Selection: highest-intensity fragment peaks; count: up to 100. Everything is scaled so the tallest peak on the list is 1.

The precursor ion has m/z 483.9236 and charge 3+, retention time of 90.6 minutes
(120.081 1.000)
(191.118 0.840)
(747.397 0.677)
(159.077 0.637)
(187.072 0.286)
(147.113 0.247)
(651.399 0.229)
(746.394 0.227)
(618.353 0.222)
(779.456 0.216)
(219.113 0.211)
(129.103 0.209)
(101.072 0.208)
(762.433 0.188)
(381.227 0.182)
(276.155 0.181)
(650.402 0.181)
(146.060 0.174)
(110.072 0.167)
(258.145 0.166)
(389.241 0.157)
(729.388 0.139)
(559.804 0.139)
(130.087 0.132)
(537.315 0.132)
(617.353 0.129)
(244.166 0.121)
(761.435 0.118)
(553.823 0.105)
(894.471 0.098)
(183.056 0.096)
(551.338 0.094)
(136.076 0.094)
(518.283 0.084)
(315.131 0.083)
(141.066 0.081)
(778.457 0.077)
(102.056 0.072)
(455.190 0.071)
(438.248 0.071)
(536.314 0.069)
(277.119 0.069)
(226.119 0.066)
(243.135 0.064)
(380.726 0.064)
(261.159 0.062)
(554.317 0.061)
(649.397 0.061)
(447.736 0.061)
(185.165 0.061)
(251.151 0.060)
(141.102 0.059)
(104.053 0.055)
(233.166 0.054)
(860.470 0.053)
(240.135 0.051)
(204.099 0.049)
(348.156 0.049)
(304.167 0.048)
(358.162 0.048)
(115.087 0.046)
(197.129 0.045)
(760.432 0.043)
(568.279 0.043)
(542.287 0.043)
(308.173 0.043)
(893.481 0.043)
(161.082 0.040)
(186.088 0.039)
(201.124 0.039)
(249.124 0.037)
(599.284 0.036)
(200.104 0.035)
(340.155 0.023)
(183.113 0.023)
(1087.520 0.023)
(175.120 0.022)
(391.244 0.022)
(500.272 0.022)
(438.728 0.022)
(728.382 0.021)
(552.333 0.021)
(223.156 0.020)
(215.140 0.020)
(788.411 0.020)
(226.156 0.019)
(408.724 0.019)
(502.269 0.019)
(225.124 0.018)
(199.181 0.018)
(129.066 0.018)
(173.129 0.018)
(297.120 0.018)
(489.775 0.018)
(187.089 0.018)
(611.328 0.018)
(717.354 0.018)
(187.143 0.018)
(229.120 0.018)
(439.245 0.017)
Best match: W(diox)LPQNDLLGHPK, probability 45%; else W(diox)IPQNDLLGHPK, probability 45%
These differ only by I and L, which have the same mass.
Observed mass: 1448.749 Da
Ion assignments, taking the likeliest candidate: imm(Q) (101.072); imm(H) (110.072); y1-H2O (129.103); y1-NH3 (130.087); y1 (147.113); y3 2+ (191.118); y2-H2O (226.156); y2 (244.166); a2 (304.167); int LGH (308.173); y3 (381.227); y4 (438.248); y8-NH3 2+ (438.728); int PQND (455.190); y9-H2O 2+ (502.269); y5 (551.338); y10 2+ (559.804); int PQNDL (568.279); y7-H2O (761.435); y7 (779.456); y8 (893.481)

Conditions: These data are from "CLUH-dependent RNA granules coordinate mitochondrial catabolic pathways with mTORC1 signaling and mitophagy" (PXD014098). Derived from Mus musculus. Peptides were produced with trypsin as the protease. Fragmentation was carried out by HCD, with Q Exactive as the instrument.